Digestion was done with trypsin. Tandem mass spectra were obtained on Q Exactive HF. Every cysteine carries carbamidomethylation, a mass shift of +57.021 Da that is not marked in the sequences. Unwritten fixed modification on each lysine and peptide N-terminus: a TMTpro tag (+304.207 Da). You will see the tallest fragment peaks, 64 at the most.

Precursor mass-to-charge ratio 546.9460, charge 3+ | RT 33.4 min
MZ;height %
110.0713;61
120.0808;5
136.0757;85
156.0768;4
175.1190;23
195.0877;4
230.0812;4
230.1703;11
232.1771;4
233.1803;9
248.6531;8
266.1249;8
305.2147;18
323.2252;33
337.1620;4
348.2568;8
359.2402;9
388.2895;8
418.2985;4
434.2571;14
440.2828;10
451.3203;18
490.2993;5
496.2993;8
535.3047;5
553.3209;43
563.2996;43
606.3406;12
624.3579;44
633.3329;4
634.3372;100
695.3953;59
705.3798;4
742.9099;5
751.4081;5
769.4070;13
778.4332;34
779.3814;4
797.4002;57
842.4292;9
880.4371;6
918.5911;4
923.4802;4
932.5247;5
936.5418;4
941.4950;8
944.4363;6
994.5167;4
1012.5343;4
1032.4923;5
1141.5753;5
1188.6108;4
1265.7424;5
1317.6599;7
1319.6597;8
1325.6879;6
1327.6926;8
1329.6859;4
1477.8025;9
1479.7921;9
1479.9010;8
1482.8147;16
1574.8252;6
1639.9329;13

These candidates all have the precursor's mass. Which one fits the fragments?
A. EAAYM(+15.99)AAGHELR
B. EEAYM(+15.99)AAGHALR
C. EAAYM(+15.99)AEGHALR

Candidate B.

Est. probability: 99%
What each peak is:
634.3372 b3
136.0757 Imm-Y
110.0713 Imm-H
695.3953 y7
797.4002 b4
624.3579 y6
553.3209 y5
563.2996 b2
778.4332 y8-CH4SO
175.1190 y1
305.2147 tag ion
434.2571 b1
769.4070 a4
606.3406 a3
359.2402 y3
842.4292 y8
496.2993 y4
941.4950 y9-CH4SO
266.1249 int. AGH
248.6531 y4++
944.4363 b5
880.4371 b5-CH4SO
535.3047 a2
1141.5753 y11-CH4SO
1012.5343 y10-CH4SO
195.0877 int. GH
337.1620 int. AAGH